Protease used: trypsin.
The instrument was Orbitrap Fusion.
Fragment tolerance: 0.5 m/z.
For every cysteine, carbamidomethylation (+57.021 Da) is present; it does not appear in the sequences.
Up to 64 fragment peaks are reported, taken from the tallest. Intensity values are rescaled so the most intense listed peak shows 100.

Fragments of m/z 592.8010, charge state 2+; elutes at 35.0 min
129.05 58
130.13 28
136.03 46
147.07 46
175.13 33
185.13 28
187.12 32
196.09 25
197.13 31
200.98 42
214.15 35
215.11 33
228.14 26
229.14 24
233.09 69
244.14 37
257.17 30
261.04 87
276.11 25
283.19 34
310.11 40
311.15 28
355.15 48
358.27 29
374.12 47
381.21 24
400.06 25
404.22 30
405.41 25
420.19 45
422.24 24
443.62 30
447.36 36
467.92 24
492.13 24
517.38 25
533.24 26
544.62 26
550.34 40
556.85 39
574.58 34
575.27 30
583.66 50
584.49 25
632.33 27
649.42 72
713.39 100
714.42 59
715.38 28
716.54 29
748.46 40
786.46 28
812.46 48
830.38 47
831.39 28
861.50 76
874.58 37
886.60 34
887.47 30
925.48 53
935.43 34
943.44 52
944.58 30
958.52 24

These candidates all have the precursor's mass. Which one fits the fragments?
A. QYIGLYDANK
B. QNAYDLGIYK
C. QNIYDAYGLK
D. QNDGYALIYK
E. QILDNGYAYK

The answer is E. How many b and y ions does each candidate match? 5 for A, 3 for B, 3 for C, 4 for D and 10 for E.

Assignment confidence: high
Peak assignments:
- y1, 147.07
- y2, 310.11
- y3, 381.21
- y6++, 358.27
- y7, 830.38
- y8, 943.44
- b3, 355.15
- y1-H2O, 129.05
- a2, 214.15
- precursor-H2O++, 583.66
- immonium Y, 136.03
- y7 isotope, 831.39
- y8 isotope, 944.58